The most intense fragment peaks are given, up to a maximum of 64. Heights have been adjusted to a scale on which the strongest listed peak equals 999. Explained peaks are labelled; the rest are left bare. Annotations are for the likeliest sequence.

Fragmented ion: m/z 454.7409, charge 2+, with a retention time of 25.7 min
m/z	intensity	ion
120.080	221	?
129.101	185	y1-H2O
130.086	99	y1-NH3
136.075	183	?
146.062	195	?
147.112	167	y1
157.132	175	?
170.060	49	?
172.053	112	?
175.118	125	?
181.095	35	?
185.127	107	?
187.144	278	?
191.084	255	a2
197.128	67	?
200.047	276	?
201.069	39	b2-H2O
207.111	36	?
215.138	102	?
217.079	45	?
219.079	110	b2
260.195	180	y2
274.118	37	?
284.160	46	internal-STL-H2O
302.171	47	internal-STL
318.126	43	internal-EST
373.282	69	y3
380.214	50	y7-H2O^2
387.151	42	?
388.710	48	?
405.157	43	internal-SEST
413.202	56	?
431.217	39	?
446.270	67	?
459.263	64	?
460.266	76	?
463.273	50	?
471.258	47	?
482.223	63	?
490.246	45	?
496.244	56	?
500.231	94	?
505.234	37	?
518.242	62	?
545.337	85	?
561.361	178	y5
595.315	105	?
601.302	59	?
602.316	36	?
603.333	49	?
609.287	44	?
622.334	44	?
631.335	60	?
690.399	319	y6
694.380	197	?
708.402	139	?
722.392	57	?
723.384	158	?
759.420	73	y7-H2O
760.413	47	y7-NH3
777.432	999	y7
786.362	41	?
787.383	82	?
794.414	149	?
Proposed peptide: MSESTLLK
Reliability: confident
Modifications: none | Monoisotopic mass: 907.4685 Da | Precursor mass error: -1.3 ppm | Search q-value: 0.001 | Neutral mass: 907.467 Da

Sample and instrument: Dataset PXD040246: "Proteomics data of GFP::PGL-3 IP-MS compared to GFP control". Sample origin: Caenorhabditis elegans. Sample conditions: material: embryos; treatment: heat stress (26 °C); extract: GFP-Trap immunoprecipitation. Digestion enzyme: trypsin. Mass spectrometer: Orbitrap Exploris 480. Fragmentation method: HCD.